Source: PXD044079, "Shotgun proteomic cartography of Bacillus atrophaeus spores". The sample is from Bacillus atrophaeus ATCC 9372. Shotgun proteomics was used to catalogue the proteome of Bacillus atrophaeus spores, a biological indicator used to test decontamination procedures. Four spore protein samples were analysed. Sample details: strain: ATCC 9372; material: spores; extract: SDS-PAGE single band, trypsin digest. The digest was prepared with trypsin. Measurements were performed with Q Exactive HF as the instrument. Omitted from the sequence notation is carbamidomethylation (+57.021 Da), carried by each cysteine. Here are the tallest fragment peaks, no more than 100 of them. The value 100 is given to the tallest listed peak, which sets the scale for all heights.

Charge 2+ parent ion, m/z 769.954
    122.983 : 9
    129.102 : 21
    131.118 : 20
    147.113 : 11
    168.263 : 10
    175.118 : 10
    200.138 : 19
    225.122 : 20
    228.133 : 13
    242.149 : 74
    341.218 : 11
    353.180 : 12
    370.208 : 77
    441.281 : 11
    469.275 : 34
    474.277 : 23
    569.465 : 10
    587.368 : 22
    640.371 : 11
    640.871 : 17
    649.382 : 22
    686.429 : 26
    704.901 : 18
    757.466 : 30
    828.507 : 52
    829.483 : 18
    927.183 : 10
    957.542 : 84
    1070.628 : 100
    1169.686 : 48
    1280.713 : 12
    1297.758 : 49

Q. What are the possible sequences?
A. LQQVIEAAVLNGRK - 99%

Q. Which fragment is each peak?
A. y10+ = 1070.628, y9+ = 957.542, b3+ = 370.208, b2+ = 242.149, y8+ = 828.507, y12+ = 1297.758, b4+ = 469.275, y7+ = 757.466, y6+ = 686.429, y4+ = 474.277, y12++ = 649.382, y1-H2O+ = 129.102, b2-NH3+ = 225.122, QV-CO internal = 200.138, y13-NH3++ = 704.901, y12-NH3++ = 640.871, QV internal = 228.133, b3-NH3+ = 353.180, QVI internal = 341.218, a4+ = 441.281, y12-H2O++ = 640.371, y1+ = 147.113